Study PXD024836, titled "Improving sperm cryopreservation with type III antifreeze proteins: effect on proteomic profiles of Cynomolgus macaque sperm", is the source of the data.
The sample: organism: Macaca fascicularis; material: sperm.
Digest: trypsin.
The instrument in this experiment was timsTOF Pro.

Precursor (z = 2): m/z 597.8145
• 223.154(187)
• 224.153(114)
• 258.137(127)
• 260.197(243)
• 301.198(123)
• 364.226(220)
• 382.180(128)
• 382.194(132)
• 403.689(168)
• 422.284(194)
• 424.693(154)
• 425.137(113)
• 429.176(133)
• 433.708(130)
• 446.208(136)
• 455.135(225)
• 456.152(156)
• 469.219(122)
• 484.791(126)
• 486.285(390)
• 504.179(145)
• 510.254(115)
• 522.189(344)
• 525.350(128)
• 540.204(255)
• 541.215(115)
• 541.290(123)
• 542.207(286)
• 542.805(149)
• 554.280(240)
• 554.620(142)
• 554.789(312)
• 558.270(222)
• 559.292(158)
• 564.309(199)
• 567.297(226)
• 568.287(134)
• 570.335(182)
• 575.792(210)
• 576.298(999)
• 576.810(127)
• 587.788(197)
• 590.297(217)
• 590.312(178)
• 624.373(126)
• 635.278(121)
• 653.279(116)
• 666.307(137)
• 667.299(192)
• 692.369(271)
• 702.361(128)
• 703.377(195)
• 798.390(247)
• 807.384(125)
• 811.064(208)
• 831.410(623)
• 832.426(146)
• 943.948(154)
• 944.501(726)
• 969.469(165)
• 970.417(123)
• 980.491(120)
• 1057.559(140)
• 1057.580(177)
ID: HLIEAQLGGEK (0.90)
Mods: none; Mass error: -21.7 ppm; Explained intensity: 20%; Backbone bonds with an ion: 6 of 10; Measured neutral mass: 1193.614 Da
Ions assigned: 944.501 y9, 831.410 y8, 692.369 b6, 364.226 b3, 564.309 b5, 223.154 a2, 1057.580 y10, 702.361 y7